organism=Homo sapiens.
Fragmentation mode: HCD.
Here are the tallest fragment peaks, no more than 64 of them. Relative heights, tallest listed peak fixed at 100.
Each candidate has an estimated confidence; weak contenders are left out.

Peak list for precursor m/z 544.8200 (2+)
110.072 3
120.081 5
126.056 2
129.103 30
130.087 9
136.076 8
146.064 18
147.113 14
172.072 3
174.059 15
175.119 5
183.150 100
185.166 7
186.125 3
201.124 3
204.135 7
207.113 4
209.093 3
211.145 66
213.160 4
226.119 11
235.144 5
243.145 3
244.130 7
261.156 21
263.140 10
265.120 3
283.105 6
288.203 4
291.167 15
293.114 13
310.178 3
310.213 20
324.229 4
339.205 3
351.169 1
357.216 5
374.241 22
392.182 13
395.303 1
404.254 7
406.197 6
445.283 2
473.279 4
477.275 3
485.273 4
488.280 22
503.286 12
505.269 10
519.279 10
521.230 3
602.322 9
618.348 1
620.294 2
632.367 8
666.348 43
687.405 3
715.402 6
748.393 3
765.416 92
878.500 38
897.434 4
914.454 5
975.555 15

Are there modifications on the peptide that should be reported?
No, nothing to report.

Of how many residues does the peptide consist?
Its length is 9 residues.

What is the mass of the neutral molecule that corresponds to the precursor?
1087.625 Da, found by subtracting 1.00728 from the m/z and multiplying the difference by 2.

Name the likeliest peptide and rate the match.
{"IPIVYELNK": 0.90}

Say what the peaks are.
147.113 y1; 261.156 y2; 374.241 y3; 503.286 y4; 666.348 y5; 765.416 y6; 878.500 y7; 975.555 y8; 488.280 y8 2+; 211.145 b2; 324.229 b3; 715.402 b6; 129.103 y1-H2O; 130.087 y1-NH3; 243.145 y2-H2O; 244.130 y2-NH3; 357.216 y3-NH3; 485.273 y4-H2O; 748.393 y6-NH3; 183.150 a2; 687.405 a6; 185.166 int IV-CO; 213.160 int IV; 235.144 int VY-CO; 263.140 int VY; 265.120 int YE-CO; 293.114 int YE; 310.213 int PIV; 392.182 int VYE; 406.197 int YEL; 473.279 int PIVY; 505.269 int IVYE; 602.322 int PIVYE; 136.076 immonium Y